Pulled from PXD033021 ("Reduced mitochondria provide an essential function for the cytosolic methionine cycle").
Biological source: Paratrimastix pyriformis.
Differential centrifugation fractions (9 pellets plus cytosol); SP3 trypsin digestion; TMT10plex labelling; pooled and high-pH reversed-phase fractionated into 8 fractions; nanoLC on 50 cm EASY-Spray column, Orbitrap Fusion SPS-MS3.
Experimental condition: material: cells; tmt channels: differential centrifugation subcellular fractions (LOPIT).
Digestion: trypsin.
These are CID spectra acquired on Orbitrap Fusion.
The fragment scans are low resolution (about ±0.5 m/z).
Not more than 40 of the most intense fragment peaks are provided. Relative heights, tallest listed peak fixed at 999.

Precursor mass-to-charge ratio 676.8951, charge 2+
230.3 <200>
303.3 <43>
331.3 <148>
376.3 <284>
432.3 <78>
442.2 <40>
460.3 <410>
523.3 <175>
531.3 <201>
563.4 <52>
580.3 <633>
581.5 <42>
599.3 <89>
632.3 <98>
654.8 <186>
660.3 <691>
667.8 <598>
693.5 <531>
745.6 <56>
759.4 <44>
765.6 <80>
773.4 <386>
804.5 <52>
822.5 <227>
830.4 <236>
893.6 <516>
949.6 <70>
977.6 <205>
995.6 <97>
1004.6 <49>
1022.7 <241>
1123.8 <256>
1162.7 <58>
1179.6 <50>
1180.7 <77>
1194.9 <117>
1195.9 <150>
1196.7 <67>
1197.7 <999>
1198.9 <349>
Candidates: {"(tmt)-TEAELGFK(tmt)": "99%"}
Formula: C56[13C]8H103N11[15N]2O18; Calculated mass: 1351.7753 Da; Precursor mass error: +0.2 ppm; Protein match: Citrate lyase alpha chain (PAPYR_9652, A0ABQ8U7X2); Location: 483-490; Organism: Paratrimastix pyriformis; Measured neutral mass: 1351.776 Da; Order not shown by the fragments: none
Peaks accounted for: 376.3 y1; 523.3 y2; 580.3 y3; 693.5 y4; 822.5 y5; 893.6 y6; 1022.7 y7; 331.3 b1; 460.3 b2; 531.3 b3; 660.3 b4; 773.4 b5; 830.4 b6; 977.6 b7; 563.4 y3-NH3; 804.5 y5-H2O; 1004.6 y7-H2O; 442.2 b2-H2O; 303.3 a1; 432.3 a2; 632.3 a4; 745.6 a5; 949.6 a7; 667.8 precursor-H2O^2+; 581.5 y3 13C